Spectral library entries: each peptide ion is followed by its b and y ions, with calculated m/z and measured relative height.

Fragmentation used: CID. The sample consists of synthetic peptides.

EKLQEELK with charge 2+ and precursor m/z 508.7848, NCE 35
147.11	36 (y1),
258.14	52 (b2),
260.20	518 (y2),
371.23	184 (b3),
380.22	22 (y6++),
389.24	150 (y3),
435.73	47 (b7++),
444.26	400 (y7++),
518.28	232 (y4),
628.33	141 (b5),
646.34	452 (y5),
757.37	306 (b6),
759.42	1000 (y6),
870.46	130 (b7)

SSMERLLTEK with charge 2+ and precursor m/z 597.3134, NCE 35
175.07	13 (b2),
276.16	104 (y2),
296.13	2 (b5++),
302.19	2 (y5++),
306.11	11 (b3),
352.67	9 (b6++),
377.20	431 (y3),
380.24	49 (y6++),
409.22	5 (b7++),
435.15	34 (b4),
444.76	32 (y7++),
459.74	25 (b8++),
490.29	106 (y4),
510.28	306 (y8++),
524.26	21 (b9++),
553.80	127 (y9++),
591.26	133 (b5),
603.37	44 (y5),
704.34	194 (b6),
759.47	235 (y6),
817.42	982 (b7),
888.51	146 (y7),
918.47	487 (b8),
1019.56	153 (y8),
1047.51	1000 (b9),
1106.59	10 (y9)

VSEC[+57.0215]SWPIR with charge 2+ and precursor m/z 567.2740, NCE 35
175.12	59 (y1),
187.11	37 (b2),
286.17	5 (y4++),
288.20	26 (y2),
316.15	20 (b3),
385.26	1000 (y3),
409.70	29 (y6++),
474.22	206 (y7++),
476.18	72 (b4),
517.74	161 (y8++),
571.34	27 (y4),
658.37	273 (y5),
749.29	222 (b6),
818.40	279 (y6),
846.35	12 (b7),
947.44	202 (y7),
959.43	68 (b8),
1034.47	93 (y8)

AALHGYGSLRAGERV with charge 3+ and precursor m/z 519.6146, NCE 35
202.12	1 (y3++),
256.17	16 (b3),
266.15	1 (y5++),
274.19	25 (y2),
307.16	1 (b6++),
344.20	4 (y6++),
379.19	3 (b8++),
393.22	102 (b4),
400.74	4 (y7++),
403.23	4 (y3),
444.26	12 (y8++),
450.25	35 (b5),
472.77	629 (y9++),
513.78	36 (b10++),
531.29	25 (y5),
554.30	100 (y10++),
577.81	1 (b12++),
582.81	1000 (y11++),
613.31	17 (b6),
642.33	74 (b13++),
651.34	566 (y12++),
670.33	12 (b7),
707.88	213 (y13++),
720.38	3 (b14++),
743.40	16 (y14++),
757.36	6 (b8),
870.45	2 (b9),
944.53	1 (y9),
1107.59	1 (y10),
1164.61	1 (y11)

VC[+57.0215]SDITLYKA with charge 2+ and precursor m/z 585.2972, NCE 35
218.15	92 (y2),
260.11	207 (b2),
298.18	12 (y5++),
347.14	22 (b3),
381.21	118 (y3),
412.23	8 (y7++),
462.17	52 (b4),
494.30	106 (y4),
535.76	335 (y9++),
540.77	171 (b9++),
575.25	285 (b5),
595.34	148 (y5),
676.30	48 (b6),
708.43	79 (y6),
789.38	103 (b7),
823.46	95 (y7),
910.49	1000 (y8),
952.44	278 (b8),
1070.52	83 (y9),
1080.54	7 (b9)